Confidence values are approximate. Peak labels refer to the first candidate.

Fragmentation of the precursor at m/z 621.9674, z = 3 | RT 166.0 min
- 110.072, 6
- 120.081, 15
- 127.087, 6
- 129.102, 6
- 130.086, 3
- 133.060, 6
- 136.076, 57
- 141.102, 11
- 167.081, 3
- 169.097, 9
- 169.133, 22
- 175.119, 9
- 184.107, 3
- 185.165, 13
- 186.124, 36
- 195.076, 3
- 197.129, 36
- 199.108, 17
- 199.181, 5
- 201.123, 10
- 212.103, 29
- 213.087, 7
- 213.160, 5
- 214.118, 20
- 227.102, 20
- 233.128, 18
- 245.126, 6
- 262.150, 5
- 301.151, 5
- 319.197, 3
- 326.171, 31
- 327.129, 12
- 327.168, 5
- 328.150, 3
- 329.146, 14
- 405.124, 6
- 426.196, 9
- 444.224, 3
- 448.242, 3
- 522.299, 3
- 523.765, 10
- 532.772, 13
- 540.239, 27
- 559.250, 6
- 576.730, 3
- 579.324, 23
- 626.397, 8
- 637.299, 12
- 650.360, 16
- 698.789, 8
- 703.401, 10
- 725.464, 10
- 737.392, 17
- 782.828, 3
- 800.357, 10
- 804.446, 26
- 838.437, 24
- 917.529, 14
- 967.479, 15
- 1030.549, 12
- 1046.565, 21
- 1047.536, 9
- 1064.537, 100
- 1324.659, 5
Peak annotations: y1 175.119, y2 262.150, y4 522.299, y5 579.324, y6 650.360, y7 737.392, y8 838.437, y9 967.479, y10 1064.537, y10(2+) 532.772, y12 1324.659, b2 214.118, b3 329.146, b4 426.196, b5 540.239, b6 637.299, b7 800.357, y2-NH3 245.126, y10-H2O(2+) 523.765, a2 186.124, a3 301.151, internal-PN-CO 184.107, internal-PE-CO 199.108, internal-LS 201.123, internal-PN 212.103, internal-DP 213.087, internal-PE 227.102, internal-DPN 327.129, internal-PET 328.150, F immonium 120.081, Y immonium 136.076
Match: NVDPNPYPETSAGFLSR [0.99]
Mods: none | Calculated mass: 1862.8799 Da | Bond coverage: 14 of 16 | Taxon: Homo sapiens | Measured neutral mass: 1862.880 Da

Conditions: The sample comes from Homo sapiens. Peptides were produced with trypsin as the protease. The method of fragmentation was HCD.